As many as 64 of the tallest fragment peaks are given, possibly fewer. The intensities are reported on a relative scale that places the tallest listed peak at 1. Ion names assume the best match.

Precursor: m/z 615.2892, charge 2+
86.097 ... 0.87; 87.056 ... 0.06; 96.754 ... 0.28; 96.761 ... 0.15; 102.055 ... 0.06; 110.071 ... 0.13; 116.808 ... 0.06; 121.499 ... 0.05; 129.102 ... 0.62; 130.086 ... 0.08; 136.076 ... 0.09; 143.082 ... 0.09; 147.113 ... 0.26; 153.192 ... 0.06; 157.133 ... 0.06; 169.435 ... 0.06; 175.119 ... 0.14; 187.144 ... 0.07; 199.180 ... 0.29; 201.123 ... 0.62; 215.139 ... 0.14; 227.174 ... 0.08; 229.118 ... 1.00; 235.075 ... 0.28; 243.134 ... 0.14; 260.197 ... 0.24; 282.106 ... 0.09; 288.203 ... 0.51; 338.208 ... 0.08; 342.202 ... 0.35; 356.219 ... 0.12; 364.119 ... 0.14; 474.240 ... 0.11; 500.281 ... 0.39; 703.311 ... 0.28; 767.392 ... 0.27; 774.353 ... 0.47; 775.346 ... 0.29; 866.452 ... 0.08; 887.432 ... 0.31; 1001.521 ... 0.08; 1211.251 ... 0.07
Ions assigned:
ion	m/z
y1	147.113
y2	260.197
y6	767.392
b2	235.075
b3	364.119
y1-18	129.102
y1-17	130.086
imm L/I	86.097
imm E	102.055
imm Y	136.076
Peptide call: M[+15.9949]SEVYDTQIK [0.99]
Modified residues: oxidation on M1 | Calculated mass: 1228.5646 Da | Error: -0.6 ppm | Matched intensity: 30% | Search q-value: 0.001 | From protein: Septin (TRIADDRAFT_55770, B3RVT7) | Residues: 351-360 | Precursor neutral mass: 1228.564 Da
Another precursor seems to contribute: VEIIANDQGNR, charge 2, m/z 614.82; its peaks: y1 175.119, b2 229.118, b3 342.202, y4 474.240, y6 703.311, y7 774.353, y8 887.432

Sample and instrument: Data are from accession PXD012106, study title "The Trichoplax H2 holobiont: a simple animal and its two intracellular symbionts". The sample is from Trichoplax sp. H2. Conditions of this sample: material: whole animals. Enzymatic digestion was performed using trypsin. Setup: Q Exactive, HCD.